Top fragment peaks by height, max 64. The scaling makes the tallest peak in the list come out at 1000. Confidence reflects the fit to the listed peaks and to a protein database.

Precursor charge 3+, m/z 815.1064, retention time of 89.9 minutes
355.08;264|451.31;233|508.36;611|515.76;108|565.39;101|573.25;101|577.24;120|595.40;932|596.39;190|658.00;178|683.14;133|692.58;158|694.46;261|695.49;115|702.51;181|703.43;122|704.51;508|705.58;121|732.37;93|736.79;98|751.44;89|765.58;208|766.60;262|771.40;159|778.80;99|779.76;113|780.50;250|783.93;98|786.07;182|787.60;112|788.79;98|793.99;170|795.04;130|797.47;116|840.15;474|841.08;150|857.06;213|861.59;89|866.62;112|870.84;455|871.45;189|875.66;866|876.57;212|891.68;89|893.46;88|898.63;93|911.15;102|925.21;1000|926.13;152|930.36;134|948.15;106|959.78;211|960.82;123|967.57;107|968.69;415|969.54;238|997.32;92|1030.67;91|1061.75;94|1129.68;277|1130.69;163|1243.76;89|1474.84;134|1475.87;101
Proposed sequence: [TMTpro]-LGPVDMLVNC[Carbamidomethyl]AGM[Oxidation]AVSGK[TMTpro] (99%)
Calculated mass: 2442.2930 Da; Explained intensity: 54%; Bond coverage: 11 of 17; Protein: 3-ketodihydrosphingosine reductase (KDSR, Q06136); Organism: Homo sapiens; Measured neutral mass: 2442.297 Da; Order not fixed by the main ion series: L1-L7
Fragment annotation: y1+ (451.31) | y2+ (508.36) | y3+ (595.40) | y3+ isotope (596.39) | y10++ (658.00) | y4+ (694.46) | y4+ isotope (695.49) | b10++ (702.51) | y5+ (765.58) | b12++ (766.60) | b13++ (840.15) | b14-H2O++ (866.62) | b14++ (875.66) | b15++ (925.21) | b16++ (968.69) | y7+ (969.54) | b17++ (997.32) | b7+ (1030.67) | b8+ (1129.68) | b8+ isotope (1130.69) | b9+ (1243.76) | b11+ (1474.84) | b11+ isotope (1475.87)

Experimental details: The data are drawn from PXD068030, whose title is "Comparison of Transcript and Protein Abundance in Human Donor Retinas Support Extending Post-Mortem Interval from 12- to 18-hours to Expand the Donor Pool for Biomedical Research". Material from Homo sapiens was analysed. Conditions of this sample: material: retina (macular punch inferior to fovea); mixed in multiplex: post-mortem interval 12 h and 18 h, 7 donors; fraction: high pH fraction 34% acetonitrile. Proteolytic enzyme: trypsin. Spectra were acquired by CID fragmentation; the instrument was Orbitrap Eclipse. MS2 resolution: low (0.5 m/z tolerance).